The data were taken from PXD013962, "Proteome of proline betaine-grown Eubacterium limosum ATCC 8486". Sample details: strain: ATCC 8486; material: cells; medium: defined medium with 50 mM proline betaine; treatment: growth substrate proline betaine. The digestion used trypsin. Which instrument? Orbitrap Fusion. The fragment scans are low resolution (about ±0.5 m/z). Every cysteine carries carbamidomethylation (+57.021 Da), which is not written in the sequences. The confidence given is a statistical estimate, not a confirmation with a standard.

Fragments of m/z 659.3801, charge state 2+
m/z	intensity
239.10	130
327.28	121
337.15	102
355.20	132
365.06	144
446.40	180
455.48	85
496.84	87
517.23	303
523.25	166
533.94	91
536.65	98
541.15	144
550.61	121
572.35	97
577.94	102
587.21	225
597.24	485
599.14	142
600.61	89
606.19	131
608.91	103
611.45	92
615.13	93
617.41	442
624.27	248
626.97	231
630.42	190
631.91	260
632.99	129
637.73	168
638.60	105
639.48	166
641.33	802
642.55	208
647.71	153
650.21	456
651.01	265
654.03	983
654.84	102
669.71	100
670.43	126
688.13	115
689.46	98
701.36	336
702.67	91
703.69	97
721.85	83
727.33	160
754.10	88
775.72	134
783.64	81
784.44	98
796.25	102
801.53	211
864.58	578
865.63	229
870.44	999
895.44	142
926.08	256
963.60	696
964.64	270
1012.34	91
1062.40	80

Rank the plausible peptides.
TPGVVYAIATAVR [99%]

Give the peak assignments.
{"446.40": "y4", "517.23": "y5", "630.42": "y6", "701.36": "y7", "864.58": "y8", "963.60": "y9", "608.91": "y12²⁺", "355.20": "b4", "617.41": "b6", "801.53": "b8", "337.15": "b4-H2O", "670.43": "b7-H2O", "327.28": "a4 or y3-H2O", "650.21": "precursor-H2O²⁺", "865.63": "y8+i", "964.64": "y9+i"}

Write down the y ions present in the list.
y4, y5, y6, y7, y8, y9 and y12.

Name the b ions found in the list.
b4, b6 and b8.